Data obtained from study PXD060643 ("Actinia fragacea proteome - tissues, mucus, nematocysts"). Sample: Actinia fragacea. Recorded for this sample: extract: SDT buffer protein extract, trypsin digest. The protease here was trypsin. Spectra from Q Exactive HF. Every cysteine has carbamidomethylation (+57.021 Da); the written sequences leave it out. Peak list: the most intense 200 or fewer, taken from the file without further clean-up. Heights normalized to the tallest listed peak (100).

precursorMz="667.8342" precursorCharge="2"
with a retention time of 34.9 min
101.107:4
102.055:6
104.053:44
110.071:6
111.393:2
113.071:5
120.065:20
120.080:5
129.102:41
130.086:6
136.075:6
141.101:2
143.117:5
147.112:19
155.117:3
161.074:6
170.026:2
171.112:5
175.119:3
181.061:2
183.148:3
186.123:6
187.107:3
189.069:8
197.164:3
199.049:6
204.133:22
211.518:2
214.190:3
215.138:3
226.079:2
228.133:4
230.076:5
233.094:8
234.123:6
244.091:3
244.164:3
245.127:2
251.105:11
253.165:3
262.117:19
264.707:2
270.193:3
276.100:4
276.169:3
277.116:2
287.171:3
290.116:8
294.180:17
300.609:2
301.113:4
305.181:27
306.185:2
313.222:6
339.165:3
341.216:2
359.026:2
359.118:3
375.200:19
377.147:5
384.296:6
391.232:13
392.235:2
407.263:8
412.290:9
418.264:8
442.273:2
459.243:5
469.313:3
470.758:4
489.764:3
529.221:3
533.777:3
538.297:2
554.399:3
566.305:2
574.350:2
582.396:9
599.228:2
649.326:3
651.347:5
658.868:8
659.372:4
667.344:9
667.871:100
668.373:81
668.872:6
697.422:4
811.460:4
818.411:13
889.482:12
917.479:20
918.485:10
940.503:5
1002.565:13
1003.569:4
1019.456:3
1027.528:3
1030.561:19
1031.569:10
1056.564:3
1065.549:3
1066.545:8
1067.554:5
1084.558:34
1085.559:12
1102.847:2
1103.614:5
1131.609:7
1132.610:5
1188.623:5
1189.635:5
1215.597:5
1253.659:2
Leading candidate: KIAVGIDNESGMT - very high
Elemental formula: C55H95N15O21S; Monoisotopic mass: 1333.6548 Da; Precursor error: -0.7 ppm; Bonds covered: 10 of 12; Measured neutral mass: 1333.654 Da; Peptide ends: one end was not made by the enzyme; Order taken from the database: K1-A3
What each peak is: 104.053 is imm(M), 1084.558 is b(11), 120.065 is y(1), 1085.559 is b(11) M+1, 251.105 is y(2), 582.396 is b(6), 412.290 is b(4), 233.094 is y(2)-H2O, 1066.545 is b(11)-H2O, 290.116 is y(3)-H2O, 102.055 is y(1)-H2O, 384.296 is a(4), 313.222 is b(3), 1215.597 is b(12), 940.503 is b(9), 1067.554 is b(11)-H2O M+1, 377.147 is y(4)-H2O, 697.422 is b(7), 228.133 is int. AVG, 811.460 is b(8), 470.758 is b(9)++, 276.100 is int. SGM, 101.107 is a(1), 1056.564 is a(11), 554.399 is a(6), 359.118 is int. DNE, 214.190 is a(2), 533.777 is b(11)-H2O++, 1027.528 is b(10), 469.313 is b(5), 341.216 is int. IAVG